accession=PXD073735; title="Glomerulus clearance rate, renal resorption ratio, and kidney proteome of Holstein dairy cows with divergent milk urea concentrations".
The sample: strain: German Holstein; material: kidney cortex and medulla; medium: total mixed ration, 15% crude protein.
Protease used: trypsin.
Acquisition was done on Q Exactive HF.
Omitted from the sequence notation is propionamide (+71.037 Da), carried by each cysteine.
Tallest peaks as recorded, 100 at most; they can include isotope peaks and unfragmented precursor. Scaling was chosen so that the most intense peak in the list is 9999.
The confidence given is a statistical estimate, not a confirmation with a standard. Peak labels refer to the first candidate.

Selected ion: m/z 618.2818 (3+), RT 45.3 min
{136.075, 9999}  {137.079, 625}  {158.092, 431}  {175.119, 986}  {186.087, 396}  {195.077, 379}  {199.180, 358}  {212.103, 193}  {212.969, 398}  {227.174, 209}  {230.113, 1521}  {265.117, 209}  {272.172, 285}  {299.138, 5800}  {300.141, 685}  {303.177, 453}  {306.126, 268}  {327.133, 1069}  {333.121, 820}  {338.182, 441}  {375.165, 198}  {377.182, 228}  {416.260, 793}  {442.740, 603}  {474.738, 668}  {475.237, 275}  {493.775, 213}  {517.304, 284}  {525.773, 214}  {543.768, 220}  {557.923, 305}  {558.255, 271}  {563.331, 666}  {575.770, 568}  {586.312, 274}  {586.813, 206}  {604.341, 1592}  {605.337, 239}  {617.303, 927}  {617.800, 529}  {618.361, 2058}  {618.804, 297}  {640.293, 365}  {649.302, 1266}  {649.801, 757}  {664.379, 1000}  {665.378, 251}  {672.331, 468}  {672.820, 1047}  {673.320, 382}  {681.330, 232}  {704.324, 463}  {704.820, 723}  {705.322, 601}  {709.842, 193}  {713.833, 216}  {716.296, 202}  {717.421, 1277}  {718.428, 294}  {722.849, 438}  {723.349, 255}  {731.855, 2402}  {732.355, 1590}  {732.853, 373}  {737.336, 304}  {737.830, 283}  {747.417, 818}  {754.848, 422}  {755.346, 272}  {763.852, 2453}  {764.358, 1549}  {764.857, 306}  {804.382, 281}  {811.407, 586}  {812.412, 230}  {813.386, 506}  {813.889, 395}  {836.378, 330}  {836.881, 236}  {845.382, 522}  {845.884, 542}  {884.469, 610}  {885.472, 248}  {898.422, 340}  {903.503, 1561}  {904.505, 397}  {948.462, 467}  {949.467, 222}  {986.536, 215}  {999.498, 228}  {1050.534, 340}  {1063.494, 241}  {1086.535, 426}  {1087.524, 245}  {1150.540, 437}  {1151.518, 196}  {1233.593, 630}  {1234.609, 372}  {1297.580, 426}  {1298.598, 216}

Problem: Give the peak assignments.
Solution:
- 175.12: y1
- 303.18: y2
- 416.26: y3
- 563.33: y4
- 664.38: y5
- 811.41: y6
- 948.46: y7
- 474.74: y7(2+)
- 1063.49: y8
- 1150.54: y9
- 575.77: y9(2+)
- 1297.58: y10
- 649.30: y10(2+)
- 763.85: y12(2+)
- 845.38: y13(2+)
- 327.13: b2
- 158.09: y1-17
- 747.42: y6-64
- 884.47: y7-64
- 442.74: y7-64(2+)
- 999.50: y8-64
- 1086.54: y9-64
- 543.77: y9-64(2+)
- 1233.59: y10-64
- 617.30: y10-64(2+)
- 640.29: y10-18(2+)
- 704.32: y11-18(2+)
- 704.82: y11-17(2+)
- 731.86: y12-64(2+)
- 754.85: y12-18(2+)
- 813.39: y13-64(2+)
- 836.38: y13-18(2+)
- 299.14: a2
- 212.10: internal-TQ-18
- 230.11: internal-TQ
- 265.12: internal-YT
- 377.18: internal-TQF
- 136.08: imm(Y)
- 137.08: imm(Y) iso1
- 300.14: a2 iso1
- 475.24: y7(2+) iso1
- 617.80: y10-64(2+) iso1
- 649.80: y10(2+) iso1
- 665.38: y5 iso1
- 705.32: y11-17(2+) iso1
- 732.36: y12-64(2+) iso1
- 732.85: y12-64(2+) iso2
- 755.35: y12-18(2+) iso1
- 764.36: y12(2+) iso1
- 764.86: y12(2+) iso2
- 812.41: y6 iso1
- 813.89: y13-64(2+) iso1
- 836.88: y13-18(2+) iso1
- 845.88: y13(2+) iso1
- 885.47: y7-64 iso1
- 949.47: y7 iso1

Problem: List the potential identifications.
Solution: YYTQFSDHM(+15.99)TFLQR
Confidence: 99%
Close rivals: nothing close

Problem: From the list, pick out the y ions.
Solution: y1, y2, y3, y4, y5, y6, y7, y8, y9, y10, y12 and y13.

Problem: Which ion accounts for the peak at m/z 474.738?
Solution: m/z 474.738 is due to y7(2+), that is, the last 7 residues (HMTFLQR), charge 2+.

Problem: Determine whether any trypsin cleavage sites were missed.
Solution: Count: 0.

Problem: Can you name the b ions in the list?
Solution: b2.